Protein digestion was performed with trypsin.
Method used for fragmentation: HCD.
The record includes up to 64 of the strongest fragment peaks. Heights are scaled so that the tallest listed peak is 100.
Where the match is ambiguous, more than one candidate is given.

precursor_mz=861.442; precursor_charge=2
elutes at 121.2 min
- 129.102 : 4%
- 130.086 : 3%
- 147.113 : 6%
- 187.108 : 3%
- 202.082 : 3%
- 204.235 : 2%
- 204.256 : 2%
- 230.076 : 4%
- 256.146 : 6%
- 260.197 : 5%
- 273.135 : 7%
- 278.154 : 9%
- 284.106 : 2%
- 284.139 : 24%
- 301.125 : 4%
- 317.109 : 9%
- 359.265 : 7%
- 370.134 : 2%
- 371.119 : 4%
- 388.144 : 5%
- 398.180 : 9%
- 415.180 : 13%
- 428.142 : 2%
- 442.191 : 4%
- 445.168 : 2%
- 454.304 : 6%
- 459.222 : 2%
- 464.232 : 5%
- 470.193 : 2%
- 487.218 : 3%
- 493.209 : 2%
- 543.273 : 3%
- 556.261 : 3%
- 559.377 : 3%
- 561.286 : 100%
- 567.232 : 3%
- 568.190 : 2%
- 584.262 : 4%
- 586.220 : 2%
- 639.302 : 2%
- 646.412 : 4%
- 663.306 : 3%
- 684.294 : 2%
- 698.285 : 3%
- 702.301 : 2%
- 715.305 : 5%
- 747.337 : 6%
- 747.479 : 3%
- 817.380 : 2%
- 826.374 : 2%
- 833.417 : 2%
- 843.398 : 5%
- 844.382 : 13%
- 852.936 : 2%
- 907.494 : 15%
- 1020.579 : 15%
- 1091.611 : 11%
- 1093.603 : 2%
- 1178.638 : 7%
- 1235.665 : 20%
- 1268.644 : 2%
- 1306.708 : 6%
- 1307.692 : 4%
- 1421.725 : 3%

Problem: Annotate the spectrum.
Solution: y1 +K = 147.113 | y2 +I = 260.197 | y3 +V = 359.265 | y5 +SI = 559.377 | y6 +S = 646.412 | y8 +C(+57.02)T = 907.494 | y9 +L = 1020.579 | y10 +A = 1091.611 | y11 +S = 1178.638 | y12 +G = 1235.665 | y13 +A = 1306.708 | y14 +D = 1421.725 | b2 +VS = 187.108 | b5 +NDA = 487.218 | b8 +GSA = 702.301 | y1-18 = 129.102 | y1-17 = 130.086 | b5-17 = 470.193 | b8-18 = 684.294 | a5 = 459.222 | precursor-17^2+ = 852.936 | internal SND = 317.109 | internal SNDA = 388.144

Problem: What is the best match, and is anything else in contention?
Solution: VSNDAGSALC(+57.02)TSSIVIK
Confidence: secure, 99%

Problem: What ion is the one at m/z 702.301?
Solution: The peak at m/z 702.301 comes from b8, that is, the first 8 residues (VSNDAGSA), charge 1+.

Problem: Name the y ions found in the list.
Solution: y1, y2, y3, y5, y6, y8, y9, y10, y11, y12, y13 and y14.

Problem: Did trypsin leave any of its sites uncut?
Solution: There are none.